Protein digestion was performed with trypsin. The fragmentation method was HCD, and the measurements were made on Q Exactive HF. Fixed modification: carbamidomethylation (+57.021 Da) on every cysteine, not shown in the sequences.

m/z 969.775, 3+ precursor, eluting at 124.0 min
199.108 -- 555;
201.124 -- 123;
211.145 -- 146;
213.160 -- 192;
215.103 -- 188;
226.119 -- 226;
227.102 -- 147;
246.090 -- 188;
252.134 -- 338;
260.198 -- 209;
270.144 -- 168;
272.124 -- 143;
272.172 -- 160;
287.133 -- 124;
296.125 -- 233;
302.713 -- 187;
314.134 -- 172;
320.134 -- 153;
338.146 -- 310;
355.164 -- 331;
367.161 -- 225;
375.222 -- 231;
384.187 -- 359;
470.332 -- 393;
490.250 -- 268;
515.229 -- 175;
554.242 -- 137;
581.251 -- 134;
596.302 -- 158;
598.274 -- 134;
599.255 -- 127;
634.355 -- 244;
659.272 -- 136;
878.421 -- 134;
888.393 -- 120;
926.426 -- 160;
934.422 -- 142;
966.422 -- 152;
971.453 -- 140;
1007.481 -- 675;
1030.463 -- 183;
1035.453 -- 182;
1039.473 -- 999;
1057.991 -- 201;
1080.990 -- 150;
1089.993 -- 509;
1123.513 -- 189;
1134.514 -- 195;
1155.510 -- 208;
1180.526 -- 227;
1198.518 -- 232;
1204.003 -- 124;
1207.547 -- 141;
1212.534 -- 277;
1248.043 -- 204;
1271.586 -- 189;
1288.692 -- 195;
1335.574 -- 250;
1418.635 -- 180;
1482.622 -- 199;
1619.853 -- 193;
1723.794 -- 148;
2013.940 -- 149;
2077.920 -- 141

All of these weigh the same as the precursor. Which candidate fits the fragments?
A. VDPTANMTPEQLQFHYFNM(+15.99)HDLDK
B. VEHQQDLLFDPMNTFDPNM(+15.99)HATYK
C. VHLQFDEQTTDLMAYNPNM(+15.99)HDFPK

VDPTANMTPEQLQFHYFNM(+15.99)HDLDK, candidate A. Series b and y, matched ions: 17 for A, 2 for B and 0 for C.

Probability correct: 0.99
Ion assignments: 375.222 is y3; 490.250 is y4; 888.393 is y7; 1035.453 is y8; 1198.518 is y9; 1335.574 is y10; 1482.622 is y11; 1723.794 is y13; 926.426 is y14²⁺; 2077.920 is y16; 1039.473 is y16²⁺; 1089.993 is y17²⁺; 1155.510 is y18²⁺; 1212.534 is y19²⁺; 1248.043 is y20²⁺; 215.103 is b2; 598.274 is b6; 971.453 is y8-CH4SO; 1134.514 is y9-CH4SO; 1180.526 is y9-H2O; 1418.635 is y11-CH4SO; 2013.940 is y16-CH4SO; 1030.463 is y16-H2O²⁺; 1057.991 is y17-CH4SO²⁺; 1080.990 is y17-H2O²⁺; 1123.513 is y18-CH4SO²⁺; 581.251 is b6-NH3; 252.134 is int(PTA-H2O); 270.144 is int(PTA); 287.133 is int(TAN); 296.125 is int(DPT-H2O); 314.134 is int(DPT); 384.187 is int(PTAN); 515.229 is int(PTANM); 596.302 is int(PEQLQ)